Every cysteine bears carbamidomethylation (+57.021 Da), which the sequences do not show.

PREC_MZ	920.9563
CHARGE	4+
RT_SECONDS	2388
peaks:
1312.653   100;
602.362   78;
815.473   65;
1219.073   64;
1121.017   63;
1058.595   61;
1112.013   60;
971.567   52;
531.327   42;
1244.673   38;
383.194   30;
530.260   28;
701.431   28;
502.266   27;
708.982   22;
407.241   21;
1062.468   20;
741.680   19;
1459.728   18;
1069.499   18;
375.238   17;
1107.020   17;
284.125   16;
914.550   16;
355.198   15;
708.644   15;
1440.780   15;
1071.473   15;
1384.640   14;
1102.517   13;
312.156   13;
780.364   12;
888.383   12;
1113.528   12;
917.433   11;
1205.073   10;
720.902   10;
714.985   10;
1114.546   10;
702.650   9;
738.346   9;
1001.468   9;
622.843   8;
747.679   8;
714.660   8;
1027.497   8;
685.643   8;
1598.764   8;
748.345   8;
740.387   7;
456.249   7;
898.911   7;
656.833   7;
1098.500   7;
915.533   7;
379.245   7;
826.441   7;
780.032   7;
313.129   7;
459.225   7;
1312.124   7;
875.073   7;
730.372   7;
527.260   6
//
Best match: LGVHPESCHGWVLGEHGDSSVPVWSGVNVAGVSLR (90%)
Chemical formula: C162H246N48O49S | Monoisotopic mass: 3679.7954 Da | Precursor mass error: +0.2 ppm | Cleavages seen: 14 of 34 | Protein: L-lactate dehydrogenase (LDHAL6B, A0A9L0SXS2) | Location: 219-253 | Taxon: Equus caballus | Measured neutral mass: 3679.796 Da | Order taken from the database: L1-H4, P5-S19, G31-V32, S33-R35
Assigned peaks: 375.238 = y3 +SLR | 531.327 = y5 +GV | 602.362 = y6 +A | 701.431 = y7 +V | 815.473 = y8 +N | 914.550 = y9 +V | 971.567 = y10 +G | 1058.595 = y11 +S | 1244.673 = y12 +W | 622.843 = y12++ | 1440.780 = y14 +PV | 720.902 = y14++ | 407.241 = b4 | 685.643 = b19+++ | 1071.473 = b20++ +S | 714.660 = b20+++ | 1121.017 = b21++ +V | 747.679 = b21+++ | 780.032 = b22+++ +P | 1219.073 = b23++ +V | 1312.124 = b24++ +W | 875.073 = b24+++ | 1062.468 = b20-H2O++ | 1112.013 = b21-H2O++ | 379.245 = a4 | 527.260 = internal PVWSG | 780.364 = b22+++ 13C
Probably mixed in: APDVFPLTICGNTPDPK (2+, m/z 921.46): 284.125 = b3 | 383.194 = b4 | 456.249 = y4 | 530.260 = b5 | 1001.468 = y9 | 1102.517 = y10 | 1312.653 = y12 | 1459.728 = y13 | 1598.764 = b15

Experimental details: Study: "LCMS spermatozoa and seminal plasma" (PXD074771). Taxonomy: Equus caballus. Experimental condition: material: spermatozoa (semen pellet). Peptides were produced with trypsin as the protease. Spectra were recorded on Q Exactive HF using HCD fragmentation.